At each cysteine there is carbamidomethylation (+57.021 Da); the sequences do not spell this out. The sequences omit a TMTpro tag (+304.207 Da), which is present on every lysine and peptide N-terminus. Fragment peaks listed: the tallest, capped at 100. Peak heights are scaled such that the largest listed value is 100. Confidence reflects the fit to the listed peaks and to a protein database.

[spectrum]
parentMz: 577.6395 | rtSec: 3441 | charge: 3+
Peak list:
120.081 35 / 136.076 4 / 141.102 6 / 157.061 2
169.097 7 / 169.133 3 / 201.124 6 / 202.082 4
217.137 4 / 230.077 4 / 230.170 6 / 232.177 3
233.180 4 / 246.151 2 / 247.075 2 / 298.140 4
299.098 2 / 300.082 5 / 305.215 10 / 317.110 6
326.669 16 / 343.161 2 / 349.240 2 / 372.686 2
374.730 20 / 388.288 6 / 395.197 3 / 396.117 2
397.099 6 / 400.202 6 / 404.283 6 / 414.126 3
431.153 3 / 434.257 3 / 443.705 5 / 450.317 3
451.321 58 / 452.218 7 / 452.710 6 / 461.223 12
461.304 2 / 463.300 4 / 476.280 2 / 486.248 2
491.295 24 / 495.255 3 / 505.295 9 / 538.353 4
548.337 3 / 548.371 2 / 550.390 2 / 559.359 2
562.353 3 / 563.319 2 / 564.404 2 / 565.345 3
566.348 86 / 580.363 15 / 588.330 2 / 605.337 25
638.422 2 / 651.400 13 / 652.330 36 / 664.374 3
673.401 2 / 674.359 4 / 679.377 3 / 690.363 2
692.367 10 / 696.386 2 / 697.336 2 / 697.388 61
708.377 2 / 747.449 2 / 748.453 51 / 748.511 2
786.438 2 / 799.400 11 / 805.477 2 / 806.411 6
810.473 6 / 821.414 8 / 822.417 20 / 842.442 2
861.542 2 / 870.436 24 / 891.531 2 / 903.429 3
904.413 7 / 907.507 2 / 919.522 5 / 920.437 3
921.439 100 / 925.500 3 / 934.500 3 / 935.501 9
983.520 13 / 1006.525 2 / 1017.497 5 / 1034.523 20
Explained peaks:
* 202.08 = internal NS
* 230.08 = internal ND
* 247.08 = internal MD
* 299.10 = internal SND-H2O
* 305.22 = whole tag
* 317.11 = internal SND
* 343.16 = internal NDL
* 431.15 = internal NSND
* 451.32 = y1
* 463.30 = a1
* 491.30 = b1
* 548.34 = y2-H2O
* 566.35 = y2
* 605.34 = b2
* 664.37 = a3
* 674.36 = b3-H2O
* 679.38 = y3-H2O
* 692.37 = b3
* 697.39 = y3
* 806.41 = b4
* 810.47 = y4
* 903.43 = b5-H2O
* 904.41 = b5-NH3
* 921.44 = b5
* 925.50 = y5
* 1006.53 = a6
* 1017.50 = b6-NH3
* 1034.52 = b6
Candidate: WNSNDLMDK (0.99)
Modifications: only the fixed ones; Precursor mass error: +0.7 ppm; Bond coverage: 8 of 8; From protein: Membrane-associated phosphatidylinositol transfer protein 2 (Pitpnm2, Q6ZPQ6); Taxon: Mus musculus; Residues the ladder does not order: none

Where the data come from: organism=Mus musculus. Recorded for this sample: extract: streptavidin-enriched biotinylated proteins; fraction: fraction 7. The proteins underwent trypsin digestion. For these spectra the fragmentation method was HCD.